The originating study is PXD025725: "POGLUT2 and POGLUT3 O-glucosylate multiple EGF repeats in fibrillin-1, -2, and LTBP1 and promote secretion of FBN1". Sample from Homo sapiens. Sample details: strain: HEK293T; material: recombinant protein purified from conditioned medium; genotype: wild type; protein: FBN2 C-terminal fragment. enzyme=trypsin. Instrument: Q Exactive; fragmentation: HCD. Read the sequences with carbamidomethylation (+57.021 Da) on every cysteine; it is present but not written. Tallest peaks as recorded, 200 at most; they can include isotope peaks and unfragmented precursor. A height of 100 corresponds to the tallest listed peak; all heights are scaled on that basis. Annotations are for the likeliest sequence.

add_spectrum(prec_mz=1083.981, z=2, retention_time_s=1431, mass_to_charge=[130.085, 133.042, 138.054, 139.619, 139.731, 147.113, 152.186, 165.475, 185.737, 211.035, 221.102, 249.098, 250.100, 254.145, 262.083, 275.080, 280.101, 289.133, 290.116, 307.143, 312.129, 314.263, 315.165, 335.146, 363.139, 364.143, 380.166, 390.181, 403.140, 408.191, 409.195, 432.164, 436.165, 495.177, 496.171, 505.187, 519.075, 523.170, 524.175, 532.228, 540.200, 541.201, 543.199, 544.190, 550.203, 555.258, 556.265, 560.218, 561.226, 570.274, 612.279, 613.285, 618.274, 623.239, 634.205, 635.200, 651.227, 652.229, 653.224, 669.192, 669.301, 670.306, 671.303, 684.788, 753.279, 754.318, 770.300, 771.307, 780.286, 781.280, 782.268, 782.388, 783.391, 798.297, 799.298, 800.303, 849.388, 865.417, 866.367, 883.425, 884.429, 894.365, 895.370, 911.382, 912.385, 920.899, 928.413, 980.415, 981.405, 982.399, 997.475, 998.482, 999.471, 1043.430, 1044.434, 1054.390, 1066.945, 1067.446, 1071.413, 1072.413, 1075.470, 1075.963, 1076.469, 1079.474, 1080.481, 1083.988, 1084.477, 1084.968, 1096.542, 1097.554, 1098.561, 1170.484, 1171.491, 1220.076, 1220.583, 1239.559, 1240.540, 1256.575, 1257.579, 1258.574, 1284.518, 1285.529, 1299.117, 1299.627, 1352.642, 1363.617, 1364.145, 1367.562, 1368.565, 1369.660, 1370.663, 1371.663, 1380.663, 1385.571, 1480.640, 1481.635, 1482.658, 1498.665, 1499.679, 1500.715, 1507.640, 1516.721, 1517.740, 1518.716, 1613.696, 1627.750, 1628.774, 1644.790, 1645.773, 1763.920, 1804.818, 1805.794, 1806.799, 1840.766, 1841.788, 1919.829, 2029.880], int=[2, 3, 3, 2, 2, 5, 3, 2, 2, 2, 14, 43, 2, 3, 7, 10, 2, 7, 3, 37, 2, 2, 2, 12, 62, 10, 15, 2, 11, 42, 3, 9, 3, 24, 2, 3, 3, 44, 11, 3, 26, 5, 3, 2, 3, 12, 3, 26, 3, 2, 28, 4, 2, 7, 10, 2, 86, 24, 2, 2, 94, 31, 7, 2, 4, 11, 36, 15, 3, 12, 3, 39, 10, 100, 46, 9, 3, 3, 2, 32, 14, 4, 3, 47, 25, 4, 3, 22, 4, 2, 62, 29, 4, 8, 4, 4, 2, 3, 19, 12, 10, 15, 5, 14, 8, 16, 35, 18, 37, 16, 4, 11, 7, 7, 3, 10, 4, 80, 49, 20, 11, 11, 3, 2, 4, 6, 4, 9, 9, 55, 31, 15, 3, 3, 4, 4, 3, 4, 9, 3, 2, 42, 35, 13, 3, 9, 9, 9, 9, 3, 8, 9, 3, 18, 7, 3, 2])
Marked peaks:
ion	m/z
y1 +K	147.113
y2 +C	307.143
y3 +T	408.191
y4 +F	555.258
y5 +G	612.279
y6 +G	669.301
y7 +I	782.388
y8 +T	883.425
y9 +N	997.475
y10 +V	1096.542
y11 +C	1256.575
y12 +L	1369.660
y13 +F	1516.721
y14 +Q	1644.790
y15 +C	1804.818
b2 +(pyro)-QH	249.098
b3 +N	363.139
b4 +C	523.170
b5 +Q	651.227
b6 +F	798.297
b7 +L	911.382
b8 +C	1071.413
b9 +V	1170.484
b10 +N	1284.518
b11 +T	1385.571
b12 +I	1498.665
y1-NH3	130.085
y2-H2O	289.133
y2-NH3	290.116
y3-H2O	390.181
y8-H2O	865.417
y12-NH3	1352.642
y14-NH3	1627.750
b5-NH3	634.205
b6-H2O	780.286
b8-NH3	1054.390
b11-H2O	1367.562
b12-H2O	1480.640
b12-NH3	1481.635
a2	221.102
a3	335.146
a4	495.177
a6	770.300
precursor-NH3^2	1075.470
internal TC	262.083
internal NC	275.080
internal VNT	315.165
internal NCQ	403.140
internal CQF	436.165
internal HNCQ	540.200
internal NCQF	550.203
C(cam) immonium	133.042
b2 iso1	250.100
b3 iso1	364.143
y3 iso1	409.195
b4 iso1	524.175
internal HNCQ iso1	541.201
y4 iso1	556.265
y5 iso1	613.285
b5 iso1	652.229
y6 iso1	670.306
a6 iso1	771.307
y7 iso1	783.391
b6 iso1	799.298
b6 iso2	800.303
y8 iso1	884.429
b7 iso1	912.385
y9 iso1	998.482
b8 iso1	1072.413
precursor-NH3^2 iso1	1075.963
precursor-NH3^2 iso2	1076.469
y10 iso1	1097.554
y10 iso2	1098.561
b9 iso1	1171.491
y11 iso1	1257.579
y11 iso2	1258.574
b10 iso1	1285.529
b11-H2O iso1	1368.565
y12 iso1	1370.663
y12 iso2	1371.663
Peptide matches: {"(pyro)-QHNCQFLCVNTIGGFTCK": "50%", "(pyro)-QHNCQFLCVNTLGGFTCK": "50%"}
Mass alone cannot separate the I and L versions.
Observed mass: 2165.947 Da